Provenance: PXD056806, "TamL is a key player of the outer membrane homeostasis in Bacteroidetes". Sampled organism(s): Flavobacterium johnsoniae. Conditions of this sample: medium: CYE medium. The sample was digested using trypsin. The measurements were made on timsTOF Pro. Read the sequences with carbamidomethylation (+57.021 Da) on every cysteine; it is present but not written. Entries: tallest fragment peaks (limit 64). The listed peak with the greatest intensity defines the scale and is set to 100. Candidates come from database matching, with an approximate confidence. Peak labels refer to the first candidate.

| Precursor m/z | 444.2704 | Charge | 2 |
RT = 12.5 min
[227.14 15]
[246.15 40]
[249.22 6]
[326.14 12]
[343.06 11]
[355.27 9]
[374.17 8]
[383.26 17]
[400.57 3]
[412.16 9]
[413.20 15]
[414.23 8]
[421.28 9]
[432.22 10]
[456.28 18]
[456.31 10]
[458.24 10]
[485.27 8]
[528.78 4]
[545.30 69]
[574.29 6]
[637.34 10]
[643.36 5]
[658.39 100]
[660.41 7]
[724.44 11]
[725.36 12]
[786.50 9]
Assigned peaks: 246.15 is y2, 355.27 is internal-KLI, 432.22 is y4, 456.31 is b4, 545.30 is y5, 658.39 is y6, 786.50 is y7
Best match: TKLIADAR
Certainty: 0.99
Other possibilities: none
Elemental formula: C38H70N12O12
Calculated mass: 886.5236 Da
Precursor error: +3.0 ppm
Intensity explained: 54%
Bonds covered: 5 of 7
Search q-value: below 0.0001
Protein match: DNA-directed RNA polymerase subunit beta' (rpoC, A5FIJ4)
Residues: 671-678
Taxon: Flavobacterium johnsoniae
Residues the ladder does not order: A5-D6, A7-R8